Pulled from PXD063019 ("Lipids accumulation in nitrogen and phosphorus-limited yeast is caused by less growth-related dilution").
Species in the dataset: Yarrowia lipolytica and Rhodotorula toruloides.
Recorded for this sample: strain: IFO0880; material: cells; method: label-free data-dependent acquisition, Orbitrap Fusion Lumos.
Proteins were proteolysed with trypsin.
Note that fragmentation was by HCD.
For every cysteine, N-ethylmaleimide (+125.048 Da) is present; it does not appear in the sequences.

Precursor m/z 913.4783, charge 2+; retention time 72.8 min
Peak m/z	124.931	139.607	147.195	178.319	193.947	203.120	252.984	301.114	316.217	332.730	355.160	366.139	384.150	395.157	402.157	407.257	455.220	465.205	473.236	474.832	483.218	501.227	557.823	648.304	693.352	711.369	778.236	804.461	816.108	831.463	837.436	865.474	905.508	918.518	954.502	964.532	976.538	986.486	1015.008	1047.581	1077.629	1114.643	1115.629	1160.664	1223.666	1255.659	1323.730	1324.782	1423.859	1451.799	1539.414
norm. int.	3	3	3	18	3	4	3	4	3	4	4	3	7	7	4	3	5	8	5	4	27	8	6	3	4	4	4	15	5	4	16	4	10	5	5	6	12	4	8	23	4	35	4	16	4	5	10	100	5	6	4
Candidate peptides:
- MVGSGAYIAATPLTFAQK (fairly high, 90%)
Mods: none
Precursor error: -1.3 ppm
Bonds covered: 7 of 17
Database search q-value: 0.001
Precursor neutral mass: 1824.942 Da
Cleavage: one end was not made by the enzyme
Annotation: 804.461 [y7]; 905.508 [y8]; 976.538 [y9]; 1047.581 [y10]; 1160.664 [y11]; 1323.730 [y12]; 1451.799 [y14]; 203.120 [a2]